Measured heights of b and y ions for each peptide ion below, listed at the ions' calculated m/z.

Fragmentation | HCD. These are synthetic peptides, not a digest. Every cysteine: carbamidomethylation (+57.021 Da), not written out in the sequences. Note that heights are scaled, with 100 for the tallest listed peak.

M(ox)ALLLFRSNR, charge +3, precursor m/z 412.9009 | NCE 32
• 175.12:20% = y(1)
• 219.08:9% = b(2)
• 266.65:3% = y(4)^2
• 289.16:2% = y(2)
• 332.16:6% = b(3)
• 340.19:24% = y(5)^2
• 376.19:13% = y(3)
• 396.73:50% = y(6)^2
• 453.27:100% = y(7)^2
• 509.81:71% = y(8)^2
• 545.33:49% = y(9)^2
• 679.36:2% = y(5)
• 792.45:1% = y(6)
• 905.53:1% = y(7)

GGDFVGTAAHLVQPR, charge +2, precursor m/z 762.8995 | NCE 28
• 115.05:1% = b(2)
• 175.12:4% = y(1)
• 230.08:23% = b(3)
• 272.17:39% = y(2)
• 377.15:46% = b(4)
• 400.23:39% = y(3)
• 410.74:2% = y(7)^2
• 446.26:4% = y(8)^2
• 476.21:23% = b(5)
• 496.79:11% = y(9)^2
• 499.30:26% = y(4)
• 525.30:51% = y(10)^2
• 533.24:5% = b(6)
• 574.83:32% = y(11)^2
• 612.38:31% = y(5)
• 634.28:5% = b(7)
• 648.36:35% = y(12)^2
• 705.32:6% = b(8)
• 705.88:7% = y(13)^2
• 734.39:2% = y(14)^2
• 749.44:50% = y(6)
• 776.36:6% = b(9)
• 820.48:42% = y(7)
• 891.52:33% = y(8)
• 913.42:10% = b(10)
• 992.56:19% = y(9)
• 1026.50:11% = b(11)
• 1049.59:100% = y(10)
• 1125.57:12% = b(12)
• 1148.65:18% = y(11)
• 1253.63:11% = b(13)
• 1295.72:1% = y(12)
• 1350.68:1% = b(14)

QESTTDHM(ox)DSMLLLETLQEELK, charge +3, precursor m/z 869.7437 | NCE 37
• 147.11:65% = y(1)
• 258.11:91% = b(2)
• 260.20:63% = y(2)
• 345.14:20% = b(3)
• 389.24:46% = y(3)
• 518.28:79% = y(4)
• 646.34:48% = y(5)
• 759.42:52% = y(6)
• 860.47:96% = y(7)
• 989.51:97% = y(8)
• 1102.60:100% = y(9)

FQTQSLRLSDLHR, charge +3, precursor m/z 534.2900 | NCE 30
• 175.12:6% = y(1)
• 270.65:1% = y(4)^2
• 276.13:12% = b(2)
• 312.18:1% = y(2)
• 377.18:1% = b(3)
• 425.26:10% = y(3)
• 448.76:2% = y(7)^2
• 505.30:1% = y(8)^2
• 540.29:1% = y(4)
• 548.81:9% = y(9)^2
• 612.84:13% = y(10)^2
• 627.32:2% = y(5)
• 645.35:1% = b(11)^2
• 663.37:100% = y(11)^2
• 727.40:18% = y(12)^2
• 740.40:1% = y(6)

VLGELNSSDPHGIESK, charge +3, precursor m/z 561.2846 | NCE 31
• 147.11:60% = y(1)
• 213.16:71% = b(2)
• 234.14:52% = y(2)
• 270.18:18% = b(3)
• 335.68:13% = y(6)^2
• 363.19:27% = y(3)
• 384.21:64% = y(7)^2
• 399.22:17% = b(4)
• 485.24:12% = y(9)^2
• 528.75:14% = y(10)^2
• 533.29:41% = y(5)
• 585.77:36% = y(11)^2
• 642.31:53% = y(12)^2
• 706.84:18% = y(13)^2
• 735.35:100% = y(14)^2
• 767.40:90% = y(7)
• 791.89:23% = y(15)^2
• 882.43:22% = y(8)
• 915.44:12% = b(9)
• 969.46:20% = y(9)
• 1056.50:29% = y(10)
• 1170.54:24% = y(11)

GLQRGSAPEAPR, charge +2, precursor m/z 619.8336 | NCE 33
• 171.11:9% = b(2)
• 175.12:28% = y(1)
• 272.17:23% = y(2)
• 299.17:6% = b(3)
• 343.21:100% = y(3)
• 384.21:5% = b(8)^2
• 448.73:6% = b(9)^2
• 455.27:18% = b(4)
• 470.75:4% = y(9)^2
• 472.25:1% = y(4)
• 484.25:4% = b(10)^2
• 534.78:5% = y(10)^2
• 569.30:36% = y(5)
• 599.33:10% = b(6)
• 640.34:14% = y(6)
• 670.36:21% = b(7)
• 727.37:8% = y(7)
• 767.42:2% = b(8)
• 784.39:51% = y(8)
• 896.46:87% = b(9)
• 940.50:4% = y(9)
• 967.50:46% = b(10)
• 1064.55:8% = b(11)